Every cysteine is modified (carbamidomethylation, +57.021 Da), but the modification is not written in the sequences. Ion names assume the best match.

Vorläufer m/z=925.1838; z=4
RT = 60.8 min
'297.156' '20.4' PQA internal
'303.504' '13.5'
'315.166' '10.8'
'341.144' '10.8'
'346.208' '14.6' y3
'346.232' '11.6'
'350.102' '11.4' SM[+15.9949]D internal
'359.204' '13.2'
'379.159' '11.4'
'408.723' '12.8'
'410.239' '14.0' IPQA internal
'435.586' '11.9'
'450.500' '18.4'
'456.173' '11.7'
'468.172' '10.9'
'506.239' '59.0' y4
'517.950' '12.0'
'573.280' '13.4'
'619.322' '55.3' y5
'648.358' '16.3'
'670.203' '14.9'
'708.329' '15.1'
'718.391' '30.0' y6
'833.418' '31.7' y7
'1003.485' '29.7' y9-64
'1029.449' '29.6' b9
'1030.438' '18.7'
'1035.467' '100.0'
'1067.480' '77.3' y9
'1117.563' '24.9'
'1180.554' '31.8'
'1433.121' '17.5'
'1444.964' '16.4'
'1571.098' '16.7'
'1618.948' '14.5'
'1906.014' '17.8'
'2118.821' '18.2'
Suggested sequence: AIVDCGFEHPSEVQHECIPQAILSM[+15.9949]DVLCQAK (0.90)
Mods: oxidation on M25
Chemical formula: C157H249N43O52S4
Calculated monoisotopic mass: 3696.7045 Da
Precursor error: +0.4 ppm
Explained intensity: 43%
Backbone bonds with an ion: 7 of 31

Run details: The sample comes from Schistosoma mansoni. The sample: material: esophageal fragment; time: adult, 45 days after mouse infection. Proteins were digested with trypsin.